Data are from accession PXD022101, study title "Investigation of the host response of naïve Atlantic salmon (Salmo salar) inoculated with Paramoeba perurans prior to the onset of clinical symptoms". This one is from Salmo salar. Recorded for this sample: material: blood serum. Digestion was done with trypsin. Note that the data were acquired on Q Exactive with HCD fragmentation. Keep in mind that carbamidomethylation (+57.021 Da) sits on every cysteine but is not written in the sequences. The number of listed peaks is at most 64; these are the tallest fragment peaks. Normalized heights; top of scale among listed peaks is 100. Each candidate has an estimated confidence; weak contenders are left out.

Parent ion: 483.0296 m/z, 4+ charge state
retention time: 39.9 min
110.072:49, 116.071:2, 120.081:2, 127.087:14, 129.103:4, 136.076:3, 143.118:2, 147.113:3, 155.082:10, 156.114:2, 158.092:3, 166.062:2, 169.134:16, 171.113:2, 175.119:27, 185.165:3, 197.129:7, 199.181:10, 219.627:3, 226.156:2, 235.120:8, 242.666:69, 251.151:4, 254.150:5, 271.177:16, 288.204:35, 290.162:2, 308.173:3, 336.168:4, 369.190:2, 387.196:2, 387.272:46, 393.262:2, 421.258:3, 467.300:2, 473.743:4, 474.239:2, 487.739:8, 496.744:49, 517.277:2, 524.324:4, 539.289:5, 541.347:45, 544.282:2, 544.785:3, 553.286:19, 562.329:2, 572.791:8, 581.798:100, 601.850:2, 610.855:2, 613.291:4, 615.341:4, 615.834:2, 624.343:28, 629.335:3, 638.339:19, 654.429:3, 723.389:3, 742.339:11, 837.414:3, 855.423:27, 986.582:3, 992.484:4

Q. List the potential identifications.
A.
1. ERTPEELHLGILGPVIR (99%)

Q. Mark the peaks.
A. 175.119 is y1; 288.204 is y2; 387.272 is y3; 242.666 is y4(2+); 541.347 is y5; 271.177 is y5(2+); 654.429 is y6; 387.196 is b3; 613.291 is b5; 742.339 is b6; 855.423 is b7; 992.484 is b8; 496.744 is b8(2+); 553.286 is b9(2+); 369.190 is b9(3+); 581.798 is b10(2+); 638.339 is b11(2+); 723.389 is b13(2+); 158.092 is y1-17; 467.300 is y4-17; 524.324 is y5-17; 837.414 is b7-18; 487.739 is b8-18(2+); 544.282 is b9-18(2+); 572.791 is b10-18(2+); 629.335 is b11-18(2+); 127.087 is internal GP-28; 143.118 is internal LG-28; 155.082 is internal GP; 169.134 is internal PV-28; 171.113 is internal LG; 197.129 is internal PV; 251.151 is internal LH; 254.150 is internal GPV; 308.173 is internal HLG; 421.258 is internal LHLG; 110.072 is imm H; 544.785 is b9-18(2+) iso1

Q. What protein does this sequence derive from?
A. ferroxidase (cp, A0A1S3KL83), residues 480 to 496.

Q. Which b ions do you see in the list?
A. b3, b5, b6, b7, b8, b9, b10, b11 and b13.

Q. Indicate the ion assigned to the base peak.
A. The ion at m/z 581.798 is b10(2+), corresponding to the first 10 residues (ERTPEELHLG), charge 2+.